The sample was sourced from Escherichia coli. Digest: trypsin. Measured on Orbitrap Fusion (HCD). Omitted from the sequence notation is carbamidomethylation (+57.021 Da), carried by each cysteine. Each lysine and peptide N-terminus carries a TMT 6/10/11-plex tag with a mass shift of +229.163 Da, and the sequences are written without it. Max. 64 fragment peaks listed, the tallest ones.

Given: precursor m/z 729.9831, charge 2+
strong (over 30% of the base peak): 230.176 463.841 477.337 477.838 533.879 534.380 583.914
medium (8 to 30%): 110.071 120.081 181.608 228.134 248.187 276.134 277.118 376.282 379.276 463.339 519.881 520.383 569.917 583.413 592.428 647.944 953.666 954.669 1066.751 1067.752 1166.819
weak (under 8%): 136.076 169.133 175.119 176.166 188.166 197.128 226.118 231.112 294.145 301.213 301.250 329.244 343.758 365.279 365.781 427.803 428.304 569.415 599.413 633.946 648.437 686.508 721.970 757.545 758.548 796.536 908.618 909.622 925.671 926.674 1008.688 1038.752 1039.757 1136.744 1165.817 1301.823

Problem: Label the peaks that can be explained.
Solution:
b5 2+ 477.337
b6 2+ 533.879
b7 2+ 583.413
y2-NH3 277.118
b5 953.666
imm(F) 120.081
b6 1066.751
b2 686.508
b3 757.545
b1 329.244
b4 2+ 427.803
a5 925.671
y2 294.145
a1 301.250
a6 1038.752
b7 1165.817

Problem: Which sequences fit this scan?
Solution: VKAPVIVQF
Probability correct: 99%

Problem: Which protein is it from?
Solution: Fructose-bisphosphate aldolase class 2 (fbaA, P0AB72), residues 53 to 61.